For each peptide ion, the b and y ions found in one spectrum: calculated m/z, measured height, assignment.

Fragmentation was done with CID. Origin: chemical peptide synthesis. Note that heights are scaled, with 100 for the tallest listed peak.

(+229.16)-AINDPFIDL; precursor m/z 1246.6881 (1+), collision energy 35
(414.291;3) = b2
(528.334;6) = b3
(604.334;1) = y5
(643.361;100) = b4
(887.482;12) = b6
(1000.567;24) = b7
(1115.593;53) = b8

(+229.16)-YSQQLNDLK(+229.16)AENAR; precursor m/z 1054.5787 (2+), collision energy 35
(360.199;5) = y3
(393.234;8) = b1
(480.266;5) = b2
(489.242;3) = y4
(515.814;4) = y7^2
(560.279;8) = y5
(608.324;9) = b3
(686.891;1) = y10^2
(736.383;16) = b4
(750.920;1) = y11^2
(774.943;4) = b9^2
(810.461;3) = b10^2
(814.950;2) = y12^2
(849.467;13) = b5
(858.466;11) = y13^2
(874.983;8) = b11^2
(917.537;10) = y6
(932.004;6) = b12^2
(963.510;11) = b6
(967.523;13) = b13^2
(1030.621;100) = y7
(1078.537;88) = b7
(1145.648;8) = y8
(1191.621;7) = b8
(1259.691;15) = y9
(1372.775;13) = y10
(1500.833;7) = y11
(1548.879;10) = b9
(1619.916;4) = b10
(1628.892;4) = y12
(1715.924;14) = y13
(1748.958;11) = b11
(1863.001;4) = b12
(1934.038;10) = b13

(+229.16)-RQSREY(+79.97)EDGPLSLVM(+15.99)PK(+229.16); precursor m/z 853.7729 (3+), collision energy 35
(301.185;1) = b3^2
(376.276;10) = y1
(379.235;1) = b4^2
(386.271;2) = b1
(443.756;1) = b5^2
(473.328;16) = y2
(565.271;2) = b6^2
(620.364;6) = y3
(629.793;3) = b7^2
(687.306;33) = b8^2
(715.892;3) = y11^2
(719.432;6) = y4
(757.463;1) = b4
(764.343;2) = b10^2
(820.885;100) = b11^2
(832.516;71) = y5
(837.407;3) = y12^2
(864.401;2) = b12^2
(919.548;3) = y6
(920.943;11) = b13^2
(970.477;19) = b14^2
(1043.995;13) = b15^2
(1129.535;1) = b6
(1186.707;15) = y9
(1373.605;3) = b8

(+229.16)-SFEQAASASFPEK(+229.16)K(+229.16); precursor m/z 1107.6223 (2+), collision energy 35
(317.202;2) = b1
(376.276;5) = y1
(464.271;5) = b2
(593.313;22) = b3
(632.887;1) = y7^2
(711.922;3) = y9^2
(721.372;30) = b4
(733.534;31) = y2
(747.440;2) = y10^2
(792.409;36) = b5
(811.469;7) = y11^2
(862.576;6) = y3
(863.446;40) = b6
(875.991;2) = y12^2
(919.988;12) = b13^2
(949.525;10) = y13^2
(950.478;29) = b7
(959.629;100) = y4
(1021.515;23) = b8
(1108.547;4) = b9
(1193.729;39) = y6
(1255.616;11) = b10
(1264.767;21) = y7
(1351.799;35) = y8
(1352.668;15) = b11
(1422.836;26) = y9
(1481.711;9) = b12
(1493.873;17) = y10
(1621.931;7) = y11
(1750.974;3) = y12
(1838.969;5) = b13
(1898.042;2) = y13

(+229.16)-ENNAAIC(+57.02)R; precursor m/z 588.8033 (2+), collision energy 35
(175.119;13) = y1
(260.139;1) = y4^2
(295.658;1) = y5^2
(335.150;8) = y2
(352.679;1) = y6^2
(359.213;26) = b1
(409.701;3) = y7^2
(448.234;9) = y3
(473.256;27) = b2
(519.271;13) = y4
(658.336;32) = b4
(704.351;14) = y6
(729.373;100) = b5
(818.394;44) = y7
(842.457;82) = b6
(1002.488;35) = b7

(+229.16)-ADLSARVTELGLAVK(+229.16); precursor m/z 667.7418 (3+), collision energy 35
(273.694;5) = y3^2
(301.207;12) = b1
(330.236;3) = y4^2
(358.747;4) = y5^2
(376.276;62) = y1
(415.289;24) = y6^2
(416.234;73) = b2
(422.248;11) = b6^2
(471.782;12) = b7^2
(475.344;35) = y2
(479.810;1) = y7^2
(522.306;7) = b8^2
(529.318;34) = b3
(530.334;18) = y8^2
(546.381;58) = y3
(579.868;8) = y9^2
(586.827;39) = b9^2
(616.350;15) = b4
(643.369;34) = b10^2
(659.465;31) = y4
(671.880;18) = b11^2
(687.387;11) = b5
(693.438;8) = y11^2
(716.487;28) = y5
(728.422;57) = b12^2
(736.954;22) = y12^2
(763.941;61) = b13^2
(793.496;100) = y13^2
(813.475;54) = b14^2
(829.571;57) = y6
(843.489;7) = b6
(851.009;36) = y14^2
(942.557;26) = b7
(958.613;11) = y7
(1043.605;1) = b8
(1059.661;5) = y8
(1158.729;5) = y9
(1172.647;3) = b9
(1285.731;1) = b10
(1526.874;1) = b13
(1625.942;1) = b14

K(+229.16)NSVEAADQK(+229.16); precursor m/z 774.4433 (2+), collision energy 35
(376.276;20) = y1
(429.748;4) = b6^2
(472.308;7) = b2
(495.277;2) = y7^2
(504.334;93) = y2
(559.340;14) = b3
(619.361;9) = y3
(658.409;11) = b4
(690.398;14) = y4
(761.435;30) = y5
(787.451;16) = b5
(858.488;9) = b6
(890.478;14) = y6
(929.525;7) = b7
(1044.552;100) = b8
(1076.578;7) = y8
(1172.611;7) = b9
(1190.621;11) = y9

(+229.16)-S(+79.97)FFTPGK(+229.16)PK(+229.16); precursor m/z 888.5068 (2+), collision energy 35
(376.276;5) = y1
(397.169;4) = b1
(473.328;32) = y2
(492.834;2) = y5^2
(690.426;9) = y8^2
(691.305;5) = b3
(700.873;12) = b8^2
(792.353;3) = b4
(830.586;100) = y3
(946.427;1) = b6
(984.661;59) = y5
(1085.708;8) = y6
(1232.777;5) = y7
(1303.685;13) = b7
(1379.845;7) = y8

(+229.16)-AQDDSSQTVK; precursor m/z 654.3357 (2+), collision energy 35
(246.181;16) = y2
(281.663;3) = y5^2
(301.207;16) = b1
(347.229;19) = y3
(429.266;19) = b2
(475.287;10) = y4
(504.236;10) = y9^2
(544.293;100) = b3
(562.320;10) = y5
(649.352;16) = y6
(659.320;19) = b4
(746.352;32) = b5
(764.378;52) = y7
(833.384;26) = b6
(879.405;3) = y8
(961.442;32) = b7
(1007.464;3) = y9
(1062.490;42) = b8
(1161.558;29) = b9